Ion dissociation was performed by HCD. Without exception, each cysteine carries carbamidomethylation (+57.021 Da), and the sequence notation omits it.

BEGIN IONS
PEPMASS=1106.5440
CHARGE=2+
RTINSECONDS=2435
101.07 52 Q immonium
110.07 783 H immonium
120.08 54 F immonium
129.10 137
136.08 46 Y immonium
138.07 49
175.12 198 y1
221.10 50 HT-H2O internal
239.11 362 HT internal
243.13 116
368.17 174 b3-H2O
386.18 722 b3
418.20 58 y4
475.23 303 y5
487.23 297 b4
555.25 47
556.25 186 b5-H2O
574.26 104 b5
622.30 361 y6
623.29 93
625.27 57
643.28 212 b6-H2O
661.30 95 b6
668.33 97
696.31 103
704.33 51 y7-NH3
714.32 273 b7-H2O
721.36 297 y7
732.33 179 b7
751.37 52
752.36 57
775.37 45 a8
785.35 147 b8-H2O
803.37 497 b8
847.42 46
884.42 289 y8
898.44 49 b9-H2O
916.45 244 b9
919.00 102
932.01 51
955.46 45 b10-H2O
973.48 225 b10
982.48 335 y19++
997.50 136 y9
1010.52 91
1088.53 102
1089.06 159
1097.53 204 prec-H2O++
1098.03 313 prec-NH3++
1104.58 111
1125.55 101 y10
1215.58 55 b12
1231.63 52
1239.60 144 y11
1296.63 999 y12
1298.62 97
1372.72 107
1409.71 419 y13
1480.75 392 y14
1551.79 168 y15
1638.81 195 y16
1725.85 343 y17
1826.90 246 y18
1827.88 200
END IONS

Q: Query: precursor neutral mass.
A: The calculation (m/z − 1.00728) × 2 returns 2211.073 Da.

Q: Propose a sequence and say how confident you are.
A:
1) TFHTSSAAIGNQLYVFGGGER (confidence 99%)

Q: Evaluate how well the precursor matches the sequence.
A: The error is +1.2 ppm relative to the theoretical m/z of 1106.5427.